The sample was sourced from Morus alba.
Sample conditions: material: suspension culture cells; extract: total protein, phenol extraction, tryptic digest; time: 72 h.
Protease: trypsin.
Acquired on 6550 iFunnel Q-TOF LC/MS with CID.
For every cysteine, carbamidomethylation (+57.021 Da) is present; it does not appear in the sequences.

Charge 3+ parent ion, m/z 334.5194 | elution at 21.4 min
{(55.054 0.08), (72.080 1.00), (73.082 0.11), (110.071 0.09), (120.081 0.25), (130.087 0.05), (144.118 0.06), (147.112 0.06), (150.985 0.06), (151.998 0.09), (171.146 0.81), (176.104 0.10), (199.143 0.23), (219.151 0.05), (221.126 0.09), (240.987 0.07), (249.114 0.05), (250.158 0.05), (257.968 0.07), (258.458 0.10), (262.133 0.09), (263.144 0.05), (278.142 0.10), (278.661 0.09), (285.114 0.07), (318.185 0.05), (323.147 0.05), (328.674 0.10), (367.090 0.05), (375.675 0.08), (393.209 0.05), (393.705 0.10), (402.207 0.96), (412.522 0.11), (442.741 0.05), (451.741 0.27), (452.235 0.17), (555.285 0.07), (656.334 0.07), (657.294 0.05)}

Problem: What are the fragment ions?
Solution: 147.112: y1 +K; 555.285: y5; 656.334: y6 +T; 328.674: y6++; 402.207: y7++ +F; 451.741: y8++ +V; 199.143: b2 +VV; 130.087: y1-NH3; 442.741: y8-H2O++; 171.146: a2; 72.080: immonium V; 110.071: immonium H; 120.081: immonium F; 73.082: immonium V iso1

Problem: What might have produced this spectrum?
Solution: VVFTHGVDK - almost certain

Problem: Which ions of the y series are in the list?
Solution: y1, y5, y6, y7 and y8.

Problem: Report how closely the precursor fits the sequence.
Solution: Computed m/z 334.5187, giving +2.2 ppm error.